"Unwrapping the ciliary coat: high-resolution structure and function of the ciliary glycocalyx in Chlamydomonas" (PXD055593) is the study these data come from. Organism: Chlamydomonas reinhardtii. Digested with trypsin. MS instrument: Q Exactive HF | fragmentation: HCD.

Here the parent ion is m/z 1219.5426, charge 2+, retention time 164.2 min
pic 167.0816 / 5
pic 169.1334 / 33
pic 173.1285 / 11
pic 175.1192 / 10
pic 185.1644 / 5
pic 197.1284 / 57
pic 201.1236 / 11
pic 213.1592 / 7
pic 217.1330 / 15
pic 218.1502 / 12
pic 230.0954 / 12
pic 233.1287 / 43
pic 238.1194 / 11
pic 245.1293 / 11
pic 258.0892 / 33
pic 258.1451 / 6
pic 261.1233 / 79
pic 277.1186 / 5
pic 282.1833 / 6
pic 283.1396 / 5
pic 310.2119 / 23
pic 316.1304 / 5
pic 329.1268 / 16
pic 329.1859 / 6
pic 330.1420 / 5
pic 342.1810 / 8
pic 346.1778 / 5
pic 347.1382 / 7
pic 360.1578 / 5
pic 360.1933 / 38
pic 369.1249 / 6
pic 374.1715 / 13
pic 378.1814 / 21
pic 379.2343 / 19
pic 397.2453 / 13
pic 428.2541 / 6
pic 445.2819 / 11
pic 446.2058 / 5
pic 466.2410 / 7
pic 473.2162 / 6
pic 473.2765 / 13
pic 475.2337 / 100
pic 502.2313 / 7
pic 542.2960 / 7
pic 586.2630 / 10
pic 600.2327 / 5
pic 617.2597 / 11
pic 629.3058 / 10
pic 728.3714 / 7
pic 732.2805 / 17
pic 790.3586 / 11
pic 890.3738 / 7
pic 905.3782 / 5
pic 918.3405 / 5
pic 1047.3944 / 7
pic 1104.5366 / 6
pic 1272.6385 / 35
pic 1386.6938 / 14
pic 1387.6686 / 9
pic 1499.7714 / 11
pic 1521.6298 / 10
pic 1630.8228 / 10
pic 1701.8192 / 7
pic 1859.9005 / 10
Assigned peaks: 218.1502: y2, 378.1814: y3, 475.2337: y4, 790.3586: y6, 905.3782: y7, 1521.6298: y12, 261.1233: b2, 360.1933: b3, 473.2765: b4, 201.1236: y2-NH3, 586.2630: y5-H2O, 342.1810: b3-H2O, 542.2960: b5-H2O, 233.1287: a2, 445.2819: a4, 169.1334: int. PV-CO, 185.1644: int. VI-CO, 197.1284: int. PV, 213.1592: int. VI, 217.1330: int. PF-CO, 230.0954: int. PC(cam)-CO, 245.1293: int. PF, 258.0892: int. PC(cam), 277.1186: int. FE, 310.2119: int. PVI, 316.1304: int. WE, 329.1268: int. PC(cam)A, 360.1578: int. DPF, 374.1715: int. PFE, 397.2453: int. PVIS, 502.2313: int. PFEQ, 617.2597: int. PFEQD, 732.2805: int. PFEQDD
Best hit: YPVISIEDPFEQDDWEPC(cam)AK
Posterior probability: 90%
Precursor error: -3.2 ppm
Explained intensity: 71%
Bonds covered: 9 of 19
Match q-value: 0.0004